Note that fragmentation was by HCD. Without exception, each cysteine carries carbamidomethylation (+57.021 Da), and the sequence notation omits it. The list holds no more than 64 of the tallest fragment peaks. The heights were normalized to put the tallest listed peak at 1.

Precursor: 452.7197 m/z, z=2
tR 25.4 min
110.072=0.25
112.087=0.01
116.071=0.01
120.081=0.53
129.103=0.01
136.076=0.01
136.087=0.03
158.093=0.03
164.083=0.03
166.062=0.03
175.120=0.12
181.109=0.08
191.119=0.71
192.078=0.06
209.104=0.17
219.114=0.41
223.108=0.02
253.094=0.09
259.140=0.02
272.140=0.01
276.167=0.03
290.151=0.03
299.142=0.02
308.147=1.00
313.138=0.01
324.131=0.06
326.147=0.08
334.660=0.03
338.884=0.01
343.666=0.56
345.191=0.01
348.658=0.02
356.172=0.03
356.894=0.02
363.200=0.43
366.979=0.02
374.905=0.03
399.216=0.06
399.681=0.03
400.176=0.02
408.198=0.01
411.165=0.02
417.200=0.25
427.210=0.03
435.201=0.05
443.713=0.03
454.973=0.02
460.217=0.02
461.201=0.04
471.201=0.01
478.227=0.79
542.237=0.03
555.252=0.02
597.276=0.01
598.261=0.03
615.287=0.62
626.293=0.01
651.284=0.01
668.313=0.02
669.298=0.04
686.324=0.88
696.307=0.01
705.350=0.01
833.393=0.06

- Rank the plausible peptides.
  - AFAHDSTR (firm)

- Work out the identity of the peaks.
  y5++ at 308.15, y6+ at 686.32, y4+ at 478.23, a2+ at 191.12, y5+ at 615.29, y6++ at 343.67, imm(F) at 120.08, y3+ at 363.20, b2+ at 219.11, y7++ at 417.20, imm(H) at 110.07, int. AH at 209.10, y1+ at 175.12, int. HD at 253.09, int. AH-CO at 181.11, int. AHD at 324.13, a4+ at 399.22, y7+ at 833.39, y4-NH3+ at 461.20, y6-NH3+ at 669.30, b3+ at 290.15, y1-NH3+ at 158.09, b5+ at 542.24, y2+ at 276.17, b4+ at 427.21, y5-NH3+ at 598.26, int. FAH at 356.17, y6-H2O++ at 334.66, p-H2O++ at 443.71, y5-H2O++ at 299.14, y4-H2O+ at 460.22, y2-NH3+ at 259.14, int. AHDS at 411.17, y6-H2O+ at 668.31, y5-H2O+ at 597.28, y3-H2O+ at 345.19, y7-H2O++ at 408.20, b3-H2O+ at 272.14, imm(R-NH3) at 112.09, int. FAHD at 471.20

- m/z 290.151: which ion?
  The peak at m/z 290.151 belongs to b3+, i.e. the first 3 residues (AFA), charge 1+.

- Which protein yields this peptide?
  Pumilio homolog 3 (PUM3, Q15397), residues 174 to 181.

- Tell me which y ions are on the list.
  y1, y2, y3, y4, y5, y6 and y7.